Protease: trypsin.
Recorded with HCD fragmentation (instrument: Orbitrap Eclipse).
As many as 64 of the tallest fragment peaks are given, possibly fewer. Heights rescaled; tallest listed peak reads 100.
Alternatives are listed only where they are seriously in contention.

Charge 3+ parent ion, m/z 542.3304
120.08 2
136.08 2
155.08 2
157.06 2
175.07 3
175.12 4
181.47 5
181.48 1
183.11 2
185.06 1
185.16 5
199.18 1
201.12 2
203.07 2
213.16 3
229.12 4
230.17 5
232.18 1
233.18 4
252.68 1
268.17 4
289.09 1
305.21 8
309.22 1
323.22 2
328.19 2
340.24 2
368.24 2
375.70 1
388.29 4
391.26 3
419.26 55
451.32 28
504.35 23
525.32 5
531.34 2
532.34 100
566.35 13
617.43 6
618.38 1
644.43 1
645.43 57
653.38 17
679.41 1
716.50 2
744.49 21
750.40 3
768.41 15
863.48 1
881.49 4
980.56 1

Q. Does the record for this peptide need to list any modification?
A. Yes. Modification list: a TMTpro tag on the N-terminus and a TMTpro tag on K9.

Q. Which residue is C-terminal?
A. Lysine (K).

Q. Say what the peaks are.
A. [(451.32, "y1"), (566.35, "y2"), (653.38, "y3"), (768.41, "y4"), (881.49, "y5"), (980.56, "y6"), (419.26, "b1"), (532.34, "b2"), (645.43, "b3"), (744.49, "b4"), (750.40, "y4-H2O"), (375.70, "y4-H2O++"), (863.48, "y5-H2O"), (391.26, "a1"), (504.35, "a2"), (617.43, "a3"), (716.50, "a4"), (175.07, "internal DS-CO"), (185.06, "internal DS-H2O"), (185.16, "internal IV-CO"), (201.12, "internal LD-CO"), (203.07, "internal DS"), (213.16, "internal IV"), (229.12, "internal LD"), (328.19, "internal VLD"), (305.21, "tag ion")]

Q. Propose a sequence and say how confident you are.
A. [+304.2071]-NIIVLDSDK[+304.2071] [high, 99%]

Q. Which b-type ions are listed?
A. b1, b2, b3 and b4.

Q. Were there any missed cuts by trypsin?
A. No site was missed.